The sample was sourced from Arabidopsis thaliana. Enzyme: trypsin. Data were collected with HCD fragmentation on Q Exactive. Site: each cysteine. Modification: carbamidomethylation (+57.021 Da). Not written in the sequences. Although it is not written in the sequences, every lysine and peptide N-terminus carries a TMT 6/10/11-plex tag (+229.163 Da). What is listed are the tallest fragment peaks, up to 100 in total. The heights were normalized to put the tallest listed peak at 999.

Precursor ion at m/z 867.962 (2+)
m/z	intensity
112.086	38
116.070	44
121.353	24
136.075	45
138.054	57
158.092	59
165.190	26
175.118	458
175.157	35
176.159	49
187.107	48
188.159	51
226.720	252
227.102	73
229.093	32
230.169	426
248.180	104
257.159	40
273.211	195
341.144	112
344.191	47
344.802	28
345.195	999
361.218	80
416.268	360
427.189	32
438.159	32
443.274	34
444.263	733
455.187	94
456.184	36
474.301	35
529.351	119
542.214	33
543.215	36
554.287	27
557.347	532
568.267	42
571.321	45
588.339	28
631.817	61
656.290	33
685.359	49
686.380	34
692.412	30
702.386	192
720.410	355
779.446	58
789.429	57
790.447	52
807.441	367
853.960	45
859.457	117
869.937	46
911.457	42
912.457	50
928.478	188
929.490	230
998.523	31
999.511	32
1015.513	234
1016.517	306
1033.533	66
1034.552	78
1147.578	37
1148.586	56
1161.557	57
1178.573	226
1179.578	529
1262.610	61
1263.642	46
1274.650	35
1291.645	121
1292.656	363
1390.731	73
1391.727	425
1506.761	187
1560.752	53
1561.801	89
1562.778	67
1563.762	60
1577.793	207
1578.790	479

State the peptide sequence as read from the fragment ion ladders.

The precursor ion at m/z 867.962 carries charge 2+, so its neutral mass is 1733.909 Da.

With water plus a proton (19.018) as the starting point, the y ladder from the C-terminus reads:
y1 175.118: +156.100 = R
y3 361.218: +186.100 = a gap, perhaps S + V
y4 474.301: +113.083 = L/I
y5 588.339: +114.038 = N
y6 702.386: +114.047 = N
y8 928.478: +226.092 = a gap, perhaps E + P
y9 1015.513: +87.035 = S
y10 1178.573: +163.060 = Y
y12 1390.731: +212.158 = a gap, perhaps L/I + V
Delta mass, final y ion to intact peptide (MH+): 344.19 = D with the terminal +229.16

b-ion ladder, read starting at the N-terminus, from a single proton (1.007):
b1 345.195: +344.188 = D with the terminal +229.16
b2 444.263: +99.068 = V
b3 557.347: +113.084 = L/I
b4 720.410: +163.063 = Y
b5 807.441: +87.031 = S
b7 1033.533: +226.092 = a gap, perhaps E + P
b8 1147.578: +114.045 = N

Reading, N- to C-terminus: DVLYS<gap 226.092>NNL<gap 186.100>R (unresolved stretches are given as masses). Leu and Ile weigh the same, so both are written L.

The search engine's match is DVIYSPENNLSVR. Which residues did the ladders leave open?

- PE: calculated 226.095, observed 226.092
- SV: calculated 186.100, observed 186.100
Peptide mass: 1733.915 Da (calculated).

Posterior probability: 99%
Peak annotations:
112.086 immonium R-NH3
136.075 immonium Y
158.092 y1-NH3
175.118 y1
187.107 internal SV
227.102 internal PE
229.093 internal NN
230.169 intact tag
257.159 y2-NH3
341.144 internal PEN
344.191 y3-NH3
345.195 b1
361.218 y3
416.268 a2
444.263 b2
455.187 internal PENN
456.184 internal PENN M+1
474.301 y4
529.351 a3
557.347 b3
568.267 internal PENNL
571.321 y5-NH3
588.339 y5
685.359 y6-NH3
692.412 a4
702.386 y6
720.410 b4
779.446 a5
789.429 b5-H2O
807.441 b5
911.457 y8-NH3
928.478 y8
1015.513 y9
1033.533 b7
1034.552 b7 M+1
1147.578 b8
1161.557 y10-NH3
1178.573 y10
1390.731 y12